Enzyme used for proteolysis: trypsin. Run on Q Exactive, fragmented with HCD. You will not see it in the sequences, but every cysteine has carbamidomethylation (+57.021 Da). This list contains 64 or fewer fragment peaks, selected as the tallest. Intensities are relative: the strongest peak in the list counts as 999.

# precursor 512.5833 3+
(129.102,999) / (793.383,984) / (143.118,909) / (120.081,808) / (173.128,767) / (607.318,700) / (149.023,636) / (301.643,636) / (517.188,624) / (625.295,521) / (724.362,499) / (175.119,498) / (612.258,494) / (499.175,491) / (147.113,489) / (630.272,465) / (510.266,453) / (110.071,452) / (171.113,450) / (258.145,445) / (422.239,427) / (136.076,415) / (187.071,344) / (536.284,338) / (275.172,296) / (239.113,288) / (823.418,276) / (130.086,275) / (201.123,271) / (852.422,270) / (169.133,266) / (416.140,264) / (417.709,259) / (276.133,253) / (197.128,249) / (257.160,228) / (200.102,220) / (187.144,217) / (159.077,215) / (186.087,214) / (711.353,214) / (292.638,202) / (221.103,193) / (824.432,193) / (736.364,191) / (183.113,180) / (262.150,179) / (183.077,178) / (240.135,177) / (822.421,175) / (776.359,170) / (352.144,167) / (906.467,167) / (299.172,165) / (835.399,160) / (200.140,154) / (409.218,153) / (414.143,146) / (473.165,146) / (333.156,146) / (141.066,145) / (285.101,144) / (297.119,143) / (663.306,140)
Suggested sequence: M[Oxidation]MHTLLGEANFQK
Confidence in the match: 60%
Alternative assignments: MM[Oxidation]HTLLGEANFQK - 35%
Fragment annotation for the leading candidate: 147.11 is y1; 275.17 is y2; 422.24 is y3; 536.28 is y4; 607.32 is y5; 736.36 is y6; 793.38 is y7; 906.47 is y8; 416.14 is b3; 517.19 is b4; 630.27 is b5; 129.10 is y1-H2O; 130.09 is y1-NH3; 257.16 is y2-H2O; 258.15 is y2-NH3; 776.36 is y7-NH3; 352.14 is b3-CH4SO; 499.18 is b4-H2O; 612.26 is b5-H2O; 333.16 is ANF internal; 110.07 is imm(H); 120.08 is imm(F)